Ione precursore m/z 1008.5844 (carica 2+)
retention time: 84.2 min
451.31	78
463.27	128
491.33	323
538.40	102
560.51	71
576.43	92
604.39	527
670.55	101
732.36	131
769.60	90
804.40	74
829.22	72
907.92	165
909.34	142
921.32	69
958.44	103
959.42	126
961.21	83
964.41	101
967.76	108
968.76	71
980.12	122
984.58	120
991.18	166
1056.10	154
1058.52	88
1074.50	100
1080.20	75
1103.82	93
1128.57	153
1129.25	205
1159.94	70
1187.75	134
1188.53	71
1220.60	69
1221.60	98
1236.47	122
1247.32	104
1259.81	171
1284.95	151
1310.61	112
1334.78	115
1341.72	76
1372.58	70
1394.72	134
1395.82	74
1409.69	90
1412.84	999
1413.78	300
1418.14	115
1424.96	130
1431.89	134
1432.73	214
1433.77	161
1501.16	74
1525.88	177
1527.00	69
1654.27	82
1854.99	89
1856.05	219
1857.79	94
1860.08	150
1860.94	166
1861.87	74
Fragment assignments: y1 = 451.31, a1 = 463.27, b1 = 491.33, y2 = 538.40, a2 = 576.43, b2 = 604.39, y4 = 732.36, b6 = 1058.52, y8 = 1187.75, b9 = 1341.72, y10-H2O = 1394.72, y10 = 1412.84, y10+i = 1413.78, y11 = 1525.88, y11+i = 1527.00
Matches:
1) (tmtpro)-WIPQNDLLGHSK(tmtpro) (95%)
Modified residues: a TMTpro tag on the N-terminus and a TMTpro tag on K12
Elemental formula: C80[13C]14H148N20[15N]4O24
Calculated monoisotopic mass: 2015.1449 Da
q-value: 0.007
From protein: UDP-glucuronosyltransferase (Ugt2b34, Q8K154)
Position in protein: 359-370
Organism: Mus musculus

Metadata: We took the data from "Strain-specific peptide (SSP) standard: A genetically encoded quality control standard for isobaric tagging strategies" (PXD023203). Species of origin: Mus musculus. Sample details: material: liver; mixed channels: liver from 8 mouse strains (129S1/SvImJ, A/J, C57BL/6J, CAST/EiJ, NOD/ShiLtJ, NZO/HlLtJ, PWK/PhJ, WSB/EiJ). Proteins were subjected to digestion with trypsin. MS instrument: Orbitrap Eclipse | fragmentation: CID. Fragments were measured at unit resolution, so match them within 0.5 m/z.